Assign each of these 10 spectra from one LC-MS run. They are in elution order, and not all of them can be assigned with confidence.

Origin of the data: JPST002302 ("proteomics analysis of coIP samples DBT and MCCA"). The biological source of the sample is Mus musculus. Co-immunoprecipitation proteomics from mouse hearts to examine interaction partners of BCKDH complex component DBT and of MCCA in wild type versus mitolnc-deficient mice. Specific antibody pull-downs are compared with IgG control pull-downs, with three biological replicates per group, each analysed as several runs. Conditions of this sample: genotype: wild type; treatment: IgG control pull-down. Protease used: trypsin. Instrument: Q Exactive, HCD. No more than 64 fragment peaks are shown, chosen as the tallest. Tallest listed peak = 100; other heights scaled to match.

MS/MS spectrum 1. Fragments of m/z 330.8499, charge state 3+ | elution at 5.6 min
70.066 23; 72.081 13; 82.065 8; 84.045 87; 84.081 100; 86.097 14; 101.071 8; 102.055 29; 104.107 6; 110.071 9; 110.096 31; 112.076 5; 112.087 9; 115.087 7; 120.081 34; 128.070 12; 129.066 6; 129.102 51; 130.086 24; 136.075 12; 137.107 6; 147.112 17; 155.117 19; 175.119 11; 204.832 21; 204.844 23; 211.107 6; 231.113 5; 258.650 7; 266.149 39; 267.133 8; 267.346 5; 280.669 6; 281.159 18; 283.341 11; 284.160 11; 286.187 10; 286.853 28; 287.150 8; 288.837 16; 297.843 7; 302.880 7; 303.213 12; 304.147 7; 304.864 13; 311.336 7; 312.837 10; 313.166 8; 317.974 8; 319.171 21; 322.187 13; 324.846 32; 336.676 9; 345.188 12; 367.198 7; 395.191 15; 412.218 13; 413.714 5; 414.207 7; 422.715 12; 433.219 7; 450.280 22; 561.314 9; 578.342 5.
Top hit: [Delta:H(2)C(2)]-EKEQFRK
Estimated confidence: 75%
Next best: something unlisted, 25%
Peak labels:
- Imm-K-NH3, 84.081
- Imm-E-H2O, 84.045
- y_1-H2O, 129.102
- b_2-H2O, 266.149
- Imm-F, 120.081
- precursor-H2O+++, 324.846
- Imm-E, 102.055
- y_1-NH3, 130.086
- y_3, 450.280
- y_4-NH3++, 281.159
- y_1, 147.112
- b_3-H2O, 395.191
- y_5-H2O++, 345.188
- y_2, 303.213
- b_6++, 422.715
- a_1, 128.070
- b_2, 284.160
- y_2-NH3, 286.187
- y_4-NH3, 561.314
- Imm-R-NH3, 112.087
- Imm-Q, 101.071
- b_2-NH3, 267.133
- b_6-NH3++, 414.207
- y_4, 578.342
- b_6-H2O++, 413.714

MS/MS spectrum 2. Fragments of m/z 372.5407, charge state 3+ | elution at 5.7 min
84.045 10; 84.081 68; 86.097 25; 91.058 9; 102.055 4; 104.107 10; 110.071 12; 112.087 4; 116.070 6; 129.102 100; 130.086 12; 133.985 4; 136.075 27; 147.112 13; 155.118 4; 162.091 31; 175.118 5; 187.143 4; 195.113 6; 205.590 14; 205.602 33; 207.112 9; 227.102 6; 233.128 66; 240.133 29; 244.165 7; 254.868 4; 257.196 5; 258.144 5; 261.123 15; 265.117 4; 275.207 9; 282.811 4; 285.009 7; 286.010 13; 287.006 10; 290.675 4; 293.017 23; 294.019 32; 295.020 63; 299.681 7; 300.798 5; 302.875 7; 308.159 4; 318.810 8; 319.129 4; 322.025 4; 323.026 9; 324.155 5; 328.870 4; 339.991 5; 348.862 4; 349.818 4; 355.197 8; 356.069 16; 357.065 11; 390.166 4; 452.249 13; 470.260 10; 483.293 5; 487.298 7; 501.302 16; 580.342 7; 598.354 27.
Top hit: [Delta:H(2)C(2)]-AYEKPPEKK
Estimated confidence: 85%
Next best: something unlisted, 15%
Theoretical neutral mass: 1114.6023 Da
Order not fixed by the main ion series: A1-Y2, P6-E7
Peak labels:
- y_1-H2O, 129.102
- Imm-K-NH3, 84.081
- a_2, 233.128
- Imm-Y, 136.075
- y_5, 598.354
- y_4, 501.302
- b_2, 261.123
- EKPP internal, 452.249
- y_1, 147.112
- y_1-NH3, 130.086
- Imm-E-H2O, 84.045
- y_2, 275.207
- EKP internal, 355.197
- y_5++, 299.681
- y_5-H2O, 580.342
- y_2-H2O, 257.196
- PPE internal, 324.155
- y_4-H2O, 483.293
- b_3, 390.166
- Imm-E, 102.055
- y_5-H2O++, 290.675
- b_5++, 308.159

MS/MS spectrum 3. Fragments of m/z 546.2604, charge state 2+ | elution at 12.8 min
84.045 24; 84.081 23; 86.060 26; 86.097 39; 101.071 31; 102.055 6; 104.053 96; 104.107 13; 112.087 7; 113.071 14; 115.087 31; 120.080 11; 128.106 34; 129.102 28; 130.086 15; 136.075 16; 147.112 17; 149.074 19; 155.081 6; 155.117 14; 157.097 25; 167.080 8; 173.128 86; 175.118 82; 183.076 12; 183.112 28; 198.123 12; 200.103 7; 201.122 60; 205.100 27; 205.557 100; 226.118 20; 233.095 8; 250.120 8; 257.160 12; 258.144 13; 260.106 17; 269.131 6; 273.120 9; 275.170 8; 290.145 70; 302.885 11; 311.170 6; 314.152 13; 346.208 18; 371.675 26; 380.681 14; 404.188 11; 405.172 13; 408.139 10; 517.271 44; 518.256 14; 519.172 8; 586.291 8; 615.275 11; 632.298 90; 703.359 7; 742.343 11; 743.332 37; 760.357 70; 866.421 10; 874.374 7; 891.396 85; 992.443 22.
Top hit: VTMQNLN[Deamidated]N[Deamidated]R
Estimated confidence: 95%
Next best: VTMQN[Deamidated]LNN[Deamidated]R, 5%
Theoretical neutral mass: 1090.5077 Da
Order not fixed by the main ion series: none
Peak labels (first sequence):
- Imm-M, 104.053
- y_5, 632.298
- a_2, 173.128
- y_7, 891.396
- y_1, 175.118
- y_2, 290.145
- y_6, 760.357
- b_2, 201.122
- Imm-L/I, 86.097
- y_6-NH3, 743.332
- Imm-Q, 101.071
- b_2-H2O, 183.112
- TM-CO internal, 205.100
- Imm-Q-NH3, 84.045
- y_8, 992.443
- MQ internal, 260.106
- y_4, 518.256
- y_6++, 380.681
- y_3, 405.172
- b_3-H2O, 314.152
- y_5-NH3, 615.275
- y_2-NH3, 273.120
- TM internal, 233.095
- Imm-R-NH3, 112.087
- y_7-NH3, 874.374

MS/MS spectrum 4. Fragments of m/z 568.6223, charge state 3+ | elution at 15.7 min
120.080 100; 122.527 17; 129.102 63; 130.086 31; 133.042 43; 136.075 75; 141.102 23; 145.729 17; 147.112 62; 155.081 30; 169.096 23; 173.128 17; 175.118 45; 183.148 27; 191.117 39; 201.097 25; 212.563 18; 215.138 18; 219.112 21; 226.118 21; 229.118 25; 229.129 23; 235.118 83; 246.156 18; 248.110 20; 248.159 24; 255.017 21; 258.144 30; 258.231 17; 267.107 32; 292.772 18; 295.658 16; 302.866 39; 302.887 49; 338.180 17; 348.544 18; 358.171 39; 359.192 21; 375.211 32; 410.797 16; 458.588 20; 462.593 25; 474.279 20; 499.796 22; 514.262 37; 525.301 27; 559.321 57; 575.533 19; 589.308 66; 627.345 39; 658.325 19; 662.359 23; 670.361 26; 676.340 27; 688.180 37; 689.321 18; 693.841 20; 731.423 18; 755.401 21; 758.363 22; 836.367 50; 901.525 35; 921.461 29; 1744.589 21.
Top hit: RAFVDSC[Carbamidomethyl]LQLHETK
Estimated confidence: 99%
Theoretical neutral mass: 1702.8461 Da
Cleavage: one end was not made by the enzyme
Order not fixed by the main ion series: R1-F3, H11-E12
Peak labels:
- Imm-F, 120.080
- b_5, 589.308
- y_1-H2O, 129.102
- y_1, 147.112
- b_7, 836.367
- Imm-C(cam), 133.042
- y_5, 627.345
- y_4, 514.262
- b_3, 375.211
- y_1-NH3, 130.086
- b_6, 676.340
- y_2, 248.159
- b_4-NH3++, 229.129
- y_3-H2O, 359.192
- y_6, 755.401
- b_4, 474.279
- b_6-H2O, 658.325

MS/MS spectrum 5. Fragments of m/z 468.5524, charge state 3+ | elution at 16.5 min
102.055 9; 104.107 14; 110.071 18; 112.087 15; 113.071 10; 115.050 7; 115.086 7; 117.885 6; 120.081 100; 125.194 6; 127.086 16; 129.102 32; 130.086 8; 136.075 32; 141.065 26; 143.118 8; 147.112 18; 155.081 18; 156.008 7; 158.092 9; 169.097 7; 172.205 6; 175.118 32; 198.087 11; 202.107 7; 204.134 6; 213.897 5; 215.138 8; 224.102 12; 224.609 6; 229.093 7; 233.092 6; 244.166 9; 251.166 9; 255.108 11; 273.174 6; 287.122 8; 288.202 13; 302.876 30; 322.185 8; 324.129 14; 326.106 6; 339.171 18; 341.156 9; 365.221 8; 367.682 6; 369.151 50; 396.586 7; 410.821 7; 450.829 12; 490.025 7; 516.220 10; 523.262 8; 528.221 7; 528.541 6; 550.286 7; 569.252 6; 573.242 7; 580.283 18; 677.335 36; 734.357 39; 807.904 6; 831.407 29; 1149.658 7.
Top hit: [Delta:H(2)C(2)]-GGGGNFGPGPGSNFR
Estimated confidence: 90%
Theoretical neutral mass: 1402.6378 Da
Order not fixed by the main ion series: G1-G2, S12-N13
Peak labels:
- Imm-F, 120.081
- b_5, 369.151
- y_7, 734.357
- y_6, 677.335
- y_1, 175.118
- y_8, 831.407
- b_2, 141.065
- y_5, 580.283
- GP internal, 155.081
- y_6++, 339.171
- GP-CO internal, 127.086
- Imm-R-NH3, 112.087
- b_3, 198.087
- b_4, 255.108
- a_2, 113.071
- b_6, 516.220
- a_5, 341.156
- y_1-NH3, 158.092
- y_4, 523.262
- y_2, 322.185
- b_7, 573.242
- GGN internal, 229.093
- GG internal, 115.050
- y_7++, 367.682

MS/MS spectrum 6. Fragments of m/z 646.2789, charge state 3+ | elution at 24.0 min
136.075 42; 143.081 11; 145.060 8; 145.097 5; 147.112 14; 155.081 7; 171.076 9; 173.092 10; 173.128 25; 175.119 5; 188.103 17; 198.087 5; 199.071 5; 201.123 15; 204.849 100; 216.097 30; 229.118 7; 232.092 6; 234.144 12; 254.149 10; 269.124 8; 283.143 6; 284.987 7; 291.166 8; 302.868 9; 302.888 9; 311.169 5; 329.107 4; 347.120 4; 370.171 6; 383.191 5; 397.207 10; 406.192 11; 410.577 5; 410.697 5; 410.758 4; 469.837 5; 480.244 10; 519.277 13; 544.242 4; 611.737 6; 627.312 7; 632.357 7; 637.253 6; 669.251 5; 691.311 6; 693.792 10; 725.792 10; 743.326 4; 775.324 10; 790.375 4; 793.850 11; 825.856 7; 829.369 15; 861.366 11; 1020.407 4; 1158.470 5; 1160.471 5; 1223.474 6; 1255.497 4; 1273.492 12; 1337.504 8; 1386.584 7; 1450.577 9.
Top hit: NTATVLDSDGSYFM[Oxidation]YSK with a sodium ion in place of a proton (+21.982 Da) (unlocalised)
Estimated confidence: 90%
Peak labels:
- Imm-Y, 136.075
- b_2, 216.097
- a_2, 188.103
- y_15-CH4SO++, 829.369
- y_1, 147.112
- y_2, 234.144
- y_11-CH4SO, 1273.492
- y_14-CH4SO++, 793.850
- y_15++, 861.366
- y_3, 397.207
- y_4-CH4SO, 480.244
- y_12-CH4SO++, 693.792
- y_12++, 725.792
- y_13++, 775.324
- y_12, 1450.577
- y_11, 1337.504
- b_3-H2O, 269.124
- y_5-CH4SO, 627.312
- y_14++, 825.856
- y_12-CH4SO, 1386.584
- y_5, 691.311
- y_10++, 611.737
- y_11-CH4SO++, 637.253
- b_4-H2O, 370.171
- b_2-NH3, 199.071
- y_11++, 669.251
- y_10-CH4SO, 1158.470
- b_2-H2O, 198.087
- y_4, 544.242
- y_6-CH4SO, 790.375
- y_13-CH4SO++, 743.326

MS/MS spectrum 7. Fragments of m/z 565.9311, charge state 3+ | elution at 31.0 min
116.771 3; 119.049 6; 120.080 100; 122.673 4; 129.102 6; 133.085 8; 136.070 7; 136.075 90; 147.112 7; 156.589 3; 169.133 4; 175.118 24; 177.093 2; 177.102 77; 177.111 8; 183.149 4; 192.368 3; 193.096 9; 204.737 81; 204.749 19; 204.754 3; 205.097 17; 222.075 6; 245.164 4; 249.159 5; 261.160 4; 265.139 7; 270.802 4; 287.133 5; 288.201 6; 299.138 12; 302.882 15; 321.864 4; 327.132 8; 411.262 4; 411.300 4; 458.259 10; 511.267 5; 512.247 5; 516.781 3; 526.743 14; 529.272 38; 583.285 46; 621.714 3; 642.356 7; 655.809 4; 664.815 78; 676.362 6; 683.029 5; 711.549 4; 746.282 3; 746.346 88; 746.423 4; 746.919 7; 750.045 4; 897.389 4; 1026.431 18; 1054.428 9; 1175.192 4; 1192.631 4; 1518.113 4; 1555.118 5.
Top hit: GFYYLMQELPQER, carrying a sodium ion in place of a proton (+21.982 Da) at an undetermined site
Estimated confidence: 90%
Peak labels:
- Imm-F, 120.080
- Imm-Y, 136.075
- y_11++, 746.346
- y_10++, 664.815
- a_2, 177.102
- y_9++, 583.285
- y_4, 529.272
- y_1, 175.118
- a_8, 1026.431
- b_2, 205.097
- y_8++, 526.743
- YY-CO internal, 299.138
- b_8, 1054.428
- YY internal, 327.132
- y_5, 642.356
- y_4++, 265.139
- y_4-NH3, 512.247
- y_2-NH3, 287.133
- y_10-H2O++, 655.809

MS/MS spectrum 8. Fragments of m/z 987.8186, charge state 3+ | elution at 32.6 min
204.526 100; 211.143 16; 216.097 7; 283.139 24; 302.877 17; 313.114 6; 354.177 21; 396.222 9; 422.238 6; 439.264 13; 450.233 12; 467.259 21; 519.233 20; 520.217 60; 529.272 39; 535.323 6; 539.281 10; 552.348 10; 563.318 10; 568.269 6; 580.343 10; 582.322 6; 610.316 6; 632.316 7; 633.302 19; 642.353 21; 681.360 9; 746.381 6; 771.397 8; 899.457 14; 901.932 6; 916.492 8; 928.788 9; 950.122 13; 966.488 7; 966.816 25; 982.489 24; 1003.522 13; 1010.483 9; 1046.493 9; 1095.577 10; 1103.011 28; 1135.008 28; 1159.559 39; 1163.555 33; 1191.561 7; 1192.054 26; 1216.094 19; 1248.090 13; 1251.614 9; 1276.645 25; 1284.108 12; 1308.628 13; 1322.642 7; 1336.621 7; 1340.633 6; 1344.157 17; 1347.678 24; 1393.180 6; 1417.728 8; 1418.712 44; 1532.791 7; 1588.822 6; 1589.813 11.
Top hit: LPANALLGEENKGFYYLM[Oxidation]QELPQER plus a sodium ion in place of a proton (+21.982 Da), site not determined
Estimated confidence: 90%
Peak labels:
- y_9, 1159.559
- y_4, 529.272
- y_18++, 1135.008
- y_18-CH4SO++, 1103.011
- y_8-CH4SO, 982.489
- PAN internal, 283.139
- b_5, 467.259
- PANA internal, 354.177
- y_5, 642.353
- y_20-CH4SO++, 1216.094
- b_2, 211.143
- y_7, 899.457
- a_5, 439.264
- y_20++, 1248.090
- y_24+++, 950.122
- y_22-CH4SO++, 1308.628
- y_7++, 450.233
- y_9-CH4SO, 1095.577
- b_6, 580.343
- a_6, 552.348
- b_6-NH3, 563.318
- y_8, 1046.493
- b_4, 396.222
- y_6, 771.397
- precursor-CH4SO+++, 966.488
- y_10, 1322.642
- y_19++, 1191.561
- y_22++, 1340.633
- b_16++, 901.932

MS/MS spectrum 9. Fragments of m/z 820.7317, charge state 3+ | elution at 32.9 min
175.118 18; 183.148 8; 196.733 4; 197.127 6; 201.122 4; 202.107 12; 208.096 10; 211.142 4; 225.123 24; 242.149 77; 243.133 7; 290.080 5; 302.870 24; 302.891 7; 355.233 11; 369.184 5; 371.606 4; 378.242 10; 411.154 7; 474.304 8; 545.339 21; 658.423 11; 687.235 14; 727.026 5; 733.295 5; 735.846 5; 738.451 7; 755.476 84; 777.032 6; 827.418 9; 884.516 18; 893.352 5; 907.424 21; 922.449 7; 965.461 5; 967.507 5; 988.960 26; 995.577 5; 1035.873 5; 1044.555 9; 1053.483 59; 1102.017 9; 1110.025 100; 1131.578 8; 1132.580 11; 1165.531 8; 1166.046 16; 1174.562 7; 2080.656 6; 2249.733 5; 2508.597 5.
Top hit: unassigned

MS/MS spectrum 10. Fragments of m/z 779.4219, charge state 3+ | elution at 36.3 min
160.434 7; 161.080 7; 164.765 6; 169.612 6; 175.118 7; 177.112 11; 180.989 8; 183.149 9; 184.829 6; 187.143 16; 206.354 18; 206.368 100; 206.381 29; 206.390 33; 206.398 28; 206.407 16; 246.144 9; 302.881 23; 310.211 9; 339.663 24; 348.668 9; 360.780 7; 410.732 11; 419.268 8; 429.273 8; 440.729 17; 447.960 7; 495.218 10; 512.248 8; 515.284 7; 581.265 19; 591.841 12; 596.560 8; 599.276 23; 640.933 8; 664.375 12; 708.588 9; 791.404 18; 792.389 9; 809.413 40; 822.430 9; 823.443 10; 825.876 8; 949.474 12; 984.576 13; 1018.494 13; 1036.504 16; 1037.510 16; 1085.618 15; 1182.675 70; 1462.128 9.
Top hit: QPSQASPLASSVPTSYFLLTLK selected as M+1
Estimated confidence: 90%
Theoretical neutral mass: 2334.2471 Da
Order not fixed by the main ion series: Q1-A5, P7-L8, A9-V12, S15-K22
Peak labels:
- y_10, 1182.675
- b_8, 809.413
- b_6, 599.276
- b_6-H2O, 581.265
- b_8-H2O, 791.404
- b_11-H2O isotope, 1037.510
- b_11-H2O, 1036.504
- y_9, 1085.618
- y_8, 984.576
- b_10-H2O, 949.474
- y_10++, 591.841
- b_5-NH3, 495.218
- b_8-NH3, 792.389
- b_5, 512.248